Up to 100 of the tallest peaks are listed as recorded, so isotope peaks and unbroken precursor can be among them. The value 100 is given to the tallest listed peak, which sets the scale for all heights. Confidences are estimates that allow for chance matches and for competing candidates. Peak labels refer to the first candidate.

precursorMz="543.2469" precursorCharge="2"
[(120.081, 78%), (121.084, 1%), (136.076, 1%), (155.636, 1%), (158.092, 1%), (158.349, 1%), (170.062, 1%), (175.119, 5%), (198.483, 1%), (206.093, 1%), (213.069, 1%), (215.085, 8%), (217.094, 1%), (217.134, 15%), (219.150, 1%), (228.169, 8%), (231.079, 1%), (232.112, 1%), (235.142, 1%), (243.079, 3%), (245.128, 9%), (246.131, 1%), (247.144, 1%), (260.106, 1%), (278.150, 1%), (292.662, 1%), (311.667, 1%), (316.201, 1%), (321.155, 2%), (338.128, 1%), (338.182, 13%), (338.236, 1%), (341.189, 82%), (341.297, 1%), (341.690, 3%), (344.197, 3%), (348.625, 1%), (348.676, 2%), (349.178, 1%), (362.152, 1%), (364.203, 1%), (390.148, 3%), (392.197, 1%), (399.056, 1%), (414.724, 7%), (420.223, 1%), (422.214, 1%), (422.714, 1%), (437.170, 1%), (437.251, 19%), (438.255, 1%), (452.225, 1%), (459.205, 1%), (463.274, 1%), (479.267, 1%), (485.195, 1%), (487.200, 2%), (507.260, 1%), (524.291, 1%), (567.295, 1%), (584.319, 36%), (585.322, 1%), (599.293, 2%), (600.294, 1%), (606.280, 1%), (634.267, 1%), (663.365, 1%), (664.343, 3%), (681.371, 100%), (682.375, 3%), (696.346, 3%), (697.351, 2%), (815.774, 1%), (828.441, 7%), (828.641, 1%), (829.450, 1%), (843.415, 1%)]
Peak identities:
175.119  y1 +R
338.182  y2 +Y
452.225  y3 +N
599.293  y4 +F
696.346  y5 +P
348.676  y5^2
843.415  y6 +F
422.214  y6^2
243.079  b2 +C[Pyro-carbamidomethyl]V
390.148  b3 +F
487.200  b4 +P
634.267  b5 +F
158.092  y1-NH3
321.155  y2-NH3
215.085  a2
362.152  a3
459.205  a4
344.197  internal VFP
392.197  internal FPF
120.081  imm F
136.076  imm Y
121.084  imm F M+1
349.178  y5^2 M+1
600.294  y4 M+1
697.351  y5 M+1
Suggested sequence: C[Pyro-carbamidomethyl]VFPFNYR
Match probability: 75%

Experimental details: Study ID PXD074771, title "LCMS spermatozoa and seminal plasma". Species of origin: Equus caballus. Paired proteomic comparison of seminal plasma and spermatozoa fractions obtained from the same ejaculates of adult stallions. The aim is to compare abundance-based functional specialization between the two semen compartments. Conditions of this sample: material: spermatozoa (semen pellet). The proteins had been digested by trypsin. Instrument = Q Exactive HF; fragmentation = HCD.